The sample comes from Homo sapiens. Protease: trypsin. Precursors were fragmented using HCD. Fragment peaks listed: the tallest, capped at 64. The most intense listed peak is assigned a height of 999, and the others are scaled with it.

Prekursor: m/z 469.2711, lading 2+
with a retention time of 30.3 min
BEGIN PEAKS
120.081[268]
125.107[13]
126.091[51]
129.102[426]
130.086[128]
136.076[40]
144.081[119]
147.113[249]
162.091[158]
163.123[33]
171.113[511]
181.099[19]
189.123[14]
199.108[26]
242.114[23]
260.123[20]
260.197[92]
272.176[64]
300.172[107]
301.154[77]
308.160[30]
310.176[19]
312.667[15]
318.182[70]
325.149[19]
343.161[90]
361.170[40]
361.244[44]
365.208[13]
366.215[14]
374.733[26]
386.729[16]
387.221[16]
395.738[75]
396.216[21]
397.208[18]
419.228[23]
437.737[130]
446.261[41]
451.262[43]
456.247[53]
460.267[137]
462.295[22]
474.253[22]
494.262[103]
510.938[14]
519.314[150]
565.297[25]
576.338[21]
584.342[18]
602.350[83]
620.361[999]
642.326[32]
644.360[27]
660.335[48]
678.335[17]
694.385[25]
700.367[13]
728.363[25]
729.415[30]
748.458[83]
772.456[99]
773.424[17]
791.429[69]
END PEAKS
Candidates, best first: {"[Acetyl]-FKTGTTLK": 0.99}
PTMs: acetylation on the N-terminus | Molecular formula: C43H72N10O13 | Monoisotopic mass: 936.5280 Da | Share of listed intensity explained: 64% | Bonds covered: 7 of 7 | Protein: C4b-binding protein alpha chain (C4BPA, P04003) | Position in protein: 71-78 | Measured neutral mass: 936.528 Da
Peak annotations: 147.113: y1, 260.197: y2, 361.244: y3, 462.295: y4, 519.314: y5, 620.361: y6, 748.458: y7, 374.733: y7(2+), 318.182: b2, 419.228: b3, 791.429: b7, 396.216: b7(2+), 129.102: y1-H2O, 130.086: y1-NH3, 602.350: y6-H2O, 366.215: y7-NH3(2+), 300.172: b2-H2O, 301.154: b2-NH3, 660.335: b6-H2O, 773.424: b7-H2O, 162.091: a1, 460.267: parent-H2O(2+), 242.114: internal TGT-H2O, 260.123: internal TGT, 361.170: internal TGTT, 120.081: immonium F